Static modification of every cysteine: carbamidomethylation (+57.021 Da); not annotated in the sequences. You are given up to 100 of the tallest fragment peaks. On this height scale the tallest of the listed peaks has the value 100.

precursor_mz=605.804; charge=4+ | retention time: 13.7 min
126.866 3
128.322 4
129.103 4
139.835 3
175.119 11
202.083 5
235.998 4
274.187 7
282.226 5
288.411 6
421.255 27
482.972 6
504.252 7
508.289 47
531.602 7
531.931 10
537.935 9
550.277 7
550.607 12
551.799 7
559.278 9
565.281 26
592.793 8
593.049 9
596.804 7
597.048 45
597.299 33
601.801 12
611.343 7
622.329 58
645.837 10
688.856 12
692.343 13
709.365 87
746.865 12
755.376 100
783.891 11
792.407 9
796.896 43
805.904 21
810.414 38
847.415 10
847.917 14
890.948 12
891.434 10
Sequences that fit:
1. KGRFKRSDGSTSSDTTSNSFVR	90%
PTMs: none; Calculated mass: 2419.1840 Da; Matched intensity: 68%; Bond coverage: 8 of 21
Peak assignments:
- 755.376: b(14) 2+
- 709.365: y(6)
- 622.329: y(5)
- 508.289: y(4)
- 796.896: b(15)-H2O 2+
- 810.414: y(7)
- 421.255: y(3)
- 805.904: b(15) 2+
- 847.917: b(16)-NH3 2+
- 692.343: y(6)-NH3
- 688.856: b(13)-H2O 2+
- 890.948: b(17)-H2O 2+
- 746.865: b(14)-NH3 2+
- 175.119: y(1)
- 891.434: b(17)-NH3 2+
- 645.837: b(12)-NH3 2+
- 847.415: b(16)-H2O 2+
- 792.407: y(7)-H2O
- 551.799: b(10)-NH3 2+
- 274.187: y(2)
- 202.083: int SN

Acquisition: Sample origin: Homo sapiens. Digest: trypsin. For these spectra the fragmentation method was HCD.